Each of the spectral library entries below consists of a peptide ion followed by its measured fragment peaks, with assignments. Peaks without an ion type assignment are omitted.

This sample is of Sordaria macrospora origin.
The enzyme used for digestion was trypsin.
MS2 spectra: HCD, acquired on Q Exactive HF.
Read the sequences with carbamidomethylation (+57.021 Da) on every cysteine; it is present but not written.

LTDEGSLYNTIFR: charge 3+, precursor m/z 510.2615
120.081	14	immonium F
136.076	100	immonium Y
158.093	7	y1-NH3
175.120	27	y1
187.144	19	a2
197.129	4	b2-H2O
199.073	2	internal TD-H2O
215.139	10	b2
216.098	3	internal NT
217.082	19	internal TD
245.076	15	internal DE
278.116	2	internal YN
302.099	8	internal DEG
305.161	15	y2-NH3
312.156	3	b3-H2O
322.188	29	y2
330.168	2	b3
379.162	3	internal YNT
389.130	3	internal DEGS
435.271	21	y3
536.322	29	y4
585.248	9	b6-H2O
603.258	2	b6
632.353	19	y5-H2O
633.339	19	y5-NH3
650.364	46	y5
795.412	7	y6-H2O
796.403	15	y6-NH3
813.423	10	y6
909.484	3	y7-NH3
1053.552	2	y9-NH3
ID confidence: firm

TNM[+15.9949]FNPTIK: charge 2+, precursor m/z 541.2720
84.081	37	immonium K-NH3
86.097	26	immonium L/I
120.082	24	immonium F
129.103	46	y1-H2O
130.086	27	y1-NH3
147.114	50	y1
216.098	39	b2
260.197	38	y2
458.298	100	y4
ID confidence: firm

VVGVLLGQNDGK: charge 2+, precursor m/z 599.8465
84.082	12	immonium K-NH3
86.097	27	immonium L/I
101.072	3	immonium Q
129.103	25	y1-H2O
147.113	3	y1
157.098	8	internal VG
158.093	7	internal GQ-CO
171.150	100	a2
186.088	14	internal GQ
199.145	47	b2
199.181	7	internal LL-CO
204.135	12	y2
213.161	7	internal VL
227.175	3	internal LL
256.166	83	b3
270.181	21	internal GVL
319.162	12	y3
327.240	24	a4
355.235	12	b4
369.251	19	internal VGVL
415.155	3	internal GQND
416.176	4	y4-NH3
433.203	20	y4
544.237	4	y5-NH3
561.266	3	y5
618.287	68	y6
731.370	48	y7
827.434	3	y8-NH3
844.455	46	y8
943.513	3	y9
983.521	3	y10-NH3
1000.546	39	y10
ID confidence: firm